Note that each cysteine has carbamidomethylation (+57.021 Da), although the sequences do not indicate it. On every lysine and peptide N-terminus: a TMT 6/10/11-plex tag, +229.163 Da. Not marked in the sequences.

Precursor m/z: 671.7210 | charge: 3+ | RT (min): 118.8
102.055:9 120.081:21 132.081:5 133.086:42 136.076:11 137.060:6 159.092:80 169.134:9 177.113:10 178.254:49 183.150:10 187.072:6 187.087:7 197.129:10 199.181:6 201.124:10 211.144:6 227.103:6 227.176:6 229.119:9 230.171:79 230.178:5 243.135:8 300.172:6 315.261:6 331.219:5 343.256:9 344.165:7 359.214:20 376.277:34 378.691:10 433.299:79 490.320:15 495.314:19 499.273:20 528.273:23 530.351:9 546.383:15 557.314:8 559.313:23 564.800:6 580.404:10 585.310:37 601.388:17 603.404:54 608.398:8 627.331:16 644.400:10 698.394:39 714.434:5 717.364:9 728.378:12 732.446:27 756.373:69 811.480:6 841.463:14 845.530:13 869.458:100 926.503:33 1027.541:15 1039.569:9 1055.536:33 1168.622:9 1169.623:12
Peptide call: GPDQELWLLEGLGK
How sure: very high, 99%
Calculated monoisotopic mass: 2012.1348 Da
Mass error: +3.2 ppm
Explained intensity: 57%
Backbone bonds with an ion: 11 of 13
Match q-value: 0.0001
From protein: Thiamine diphosphokinase (Dhaf_3841, B8FS69)
Residues: 147-160
Species: Desulfitobacterium hafniense
Ion assignments: E immonium (102.055), W immonium (159.092), internal EG (187.072), internal LL-CO (199.181), internal LL (227.176), intact tag (230.171), internal EL (243.135), internal LW (300.172), y1 (376.277), y2 (433.299), b3 (499.273), y3 (546.383), y4 (603.404), b4 (627.331), y5-H2O (714.434), a5 (728.378), y5 (732.446), b5 (756.373), a6 (841.463), y6 (845.530), b6 (869.458), a7 (1027.541), b7 (1055.536), b8 (1168.622), b8 iso1 (1169.623)

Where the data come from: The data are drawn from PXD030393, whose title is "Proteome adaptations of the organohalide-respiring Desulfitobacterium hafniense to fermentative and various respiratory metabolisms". Source organism: Desulfitobacterium hafniense DCB-2. Sample conditions: strain: DCB-2; material: cells; extract: OFF-Gel peptide fraction; fraction: 01. enzyme=trypsin. Mass spectrometer: Orbitrap Fusion Lumos. Fragmentation method: HCD.